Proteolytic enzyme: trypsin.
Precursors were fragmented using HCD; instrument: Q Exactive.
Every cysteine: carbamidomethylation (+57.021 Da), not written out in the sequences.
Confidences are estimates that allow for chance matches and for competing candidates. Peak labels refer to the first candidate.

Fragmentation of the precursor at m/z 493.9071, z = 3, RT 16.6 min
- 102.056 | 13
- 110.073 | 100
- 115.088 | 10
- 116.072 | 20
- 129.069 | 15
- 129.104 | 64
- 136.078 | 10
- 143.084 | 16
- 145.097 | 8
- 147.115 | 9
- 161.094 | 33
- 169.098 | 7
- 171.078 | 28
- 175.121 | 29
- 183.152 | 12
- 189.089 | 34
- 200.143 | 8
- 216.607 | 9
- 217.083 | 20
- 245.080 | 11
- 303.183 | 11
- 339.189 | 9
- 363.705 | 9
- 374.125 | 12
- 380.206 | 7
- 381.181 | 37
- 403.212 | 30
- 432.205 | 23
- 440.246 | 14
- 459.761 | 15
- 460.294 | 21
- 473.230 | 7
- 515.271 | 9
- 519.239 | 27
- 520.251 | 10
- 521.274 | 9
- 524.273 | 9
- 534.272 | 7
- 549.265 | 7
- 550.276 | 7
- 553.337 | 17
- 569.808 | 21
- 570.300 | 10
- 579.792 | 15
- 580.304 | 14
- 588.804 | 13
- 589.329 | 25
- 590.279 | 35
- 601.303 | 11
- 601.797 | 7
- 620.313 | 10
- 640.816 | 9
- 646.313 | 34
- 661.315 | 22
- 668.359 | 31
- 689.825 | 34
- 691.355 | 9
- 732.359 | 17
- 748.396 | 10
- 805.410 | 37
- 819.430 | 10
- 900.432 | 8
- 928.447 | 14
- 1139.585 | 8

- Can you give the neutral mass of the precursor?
  1478.699 Da, the result of (m/z minus 1.00728) times 3.

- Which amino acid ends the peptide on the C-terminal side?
  The residue is arginine (R).

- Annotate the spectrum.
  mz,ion
175.121,y1
303.183,y2
440.246,y3
553.337,y4
668.359,y5
805.410,y6
403.212,y6²⁺
459.761,y7²⁺
524.273,y8²⁺
588.804,y9²⁺
646.313,y10²⁺
689.825,y11²⁺
189.089,b2
515.271,y8-H2O²⁺
579.792,y9-H2O²⁺
171.078,b2-H2O
161.094,a2
374.125,internal DEE
102.056,immonium E
110.073,immonium H

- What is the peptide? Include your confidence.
    TSDEEIHDLHQR (99%)

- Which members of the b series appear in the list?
  b2.

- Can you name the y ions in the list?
  y1, y2, y3, y4, y5, y6, y7, y8, y9, y10 and y11.